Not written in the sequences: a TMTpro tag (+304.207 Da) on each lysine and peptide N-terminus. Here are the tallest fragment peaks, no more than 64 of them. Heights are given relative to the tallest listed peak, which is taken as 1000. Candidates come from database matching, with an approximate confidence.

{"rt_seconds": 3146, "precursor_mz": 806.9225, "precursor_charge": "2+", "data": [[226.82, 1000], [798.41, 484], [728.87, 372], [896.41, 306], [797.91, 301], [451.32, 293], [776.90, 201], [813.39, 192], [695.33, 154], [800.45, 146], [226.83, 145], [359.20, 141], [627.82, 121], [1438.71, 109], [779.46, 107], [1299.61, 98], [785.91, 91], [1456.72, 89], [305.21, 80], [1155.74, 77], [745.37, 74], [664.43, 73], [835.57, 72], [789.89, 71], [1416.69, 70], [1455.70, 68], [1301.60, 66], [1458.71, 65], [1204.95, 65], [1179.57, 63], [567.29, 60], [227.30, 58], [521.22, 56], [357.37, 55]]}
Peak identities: 359.20 = y3 +PSR; 800.45 = y6 +VWR; 1179.57 = y9 +TYD; 813.39 = b4; 627.82 = b7++ +VWR; 797.91 = parent-H2O++; 798.41 = parent-NH3++; 305.21 = tag ion
Candidates:
1. ETYDVWRPSR (90%)
Mass error: -1.6 ppm
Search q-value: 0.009
Protein match: Transcriptional reguator, TetR family (Bd3521, Q6MHM0)
Location: 60-69
Protein's organism: Bdellovibrio bacteriovorus
Precursor neutral mass: 1611.830 Da
Order not fixed by the main ion series: T2-D4, V5-R7, P8-R10

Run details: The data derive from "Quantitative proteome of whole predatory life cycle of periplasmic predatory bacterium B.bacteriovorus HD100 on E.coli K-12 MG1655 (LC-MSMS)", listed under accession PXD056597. The sample is from Bdellovibrio bacteriovorus HD100. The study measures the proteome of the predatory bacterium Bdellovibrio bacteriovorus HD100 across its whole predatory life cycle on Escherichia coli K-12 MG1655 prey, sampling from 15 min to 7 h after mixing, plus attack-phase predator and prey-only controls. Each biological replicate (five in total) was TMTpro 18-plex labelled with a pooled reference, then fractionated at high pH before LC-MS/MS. Conditions of this sample: strain: HD100 and K-12 MG1655; material: cell pellet; genotype: wild type; medium: Ca/HEPES buffer. Digested with trypsin. The measurements were made on Orbitrap Fusion Lumos.